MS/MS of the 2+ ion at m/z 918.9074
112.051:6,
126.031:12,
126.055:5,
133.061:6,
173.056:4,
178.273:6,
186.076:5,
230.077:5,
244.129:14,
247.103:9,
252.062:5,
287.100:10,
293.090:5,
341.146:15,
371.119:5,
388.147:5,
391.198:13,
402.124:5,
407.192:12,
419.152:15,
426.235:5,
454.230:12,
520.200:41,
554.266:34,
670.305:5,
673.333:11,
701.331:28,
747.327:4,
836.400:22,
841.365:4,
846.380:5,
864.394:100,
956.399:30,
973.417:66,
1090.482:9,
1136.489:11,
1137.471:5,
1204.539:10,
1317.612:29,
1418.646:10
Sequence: KDFYFYPENITN(+0.98)GNN
P(correct): 95%
Mods: deamidation on N12
Elemental formula: C84H113N19O28
Mass error: +0.0 ppm
Share of listed intensity explained: 87%
Bond coverage: 11 of 14
Residues the ladder does not order: K1-D2, P7-E8, N12-G13
Assigned peaks:
- 864.394: b6
- 973.417: y9
- 520.200: y5
- 554.266: b4
- 956.399: y9-NH3
- 1317.612: b10
- 701.331: b5
- 836.400: a6
- 341.146: int PEN
- 419.152: y4
- 244.129: b2
- 391.198: b3
- 454.230: int PENI
- 673.333: a5
- 1136.489: y10
- 287.100: y3-NH3
- 1418.646: b11
- 1204.539: b9
- 247.103: y2
- 1090.482: b8
- 133.061: y1
- 230.077: y2-NH3
- 402.124: y4-NH3
- 670.305: int PENITN(+0.98)
- 388.147: int TN(+0.98)GN
- 846.380: b6-H2O
- 747.327: y7
- 173.056: int N(+0.98)G

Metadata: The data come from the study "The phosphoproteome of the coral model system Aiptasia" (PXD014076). The origin of the sample is Exaiptasia diaphana. Experimental condition: material: whole anemones; extract: TiO2 phosphopeptide enrichment after high pH fractionation. Digestion of the proteins employed trypsin. Fragments with a clear isotope pattern were recalculated as singly charged ions.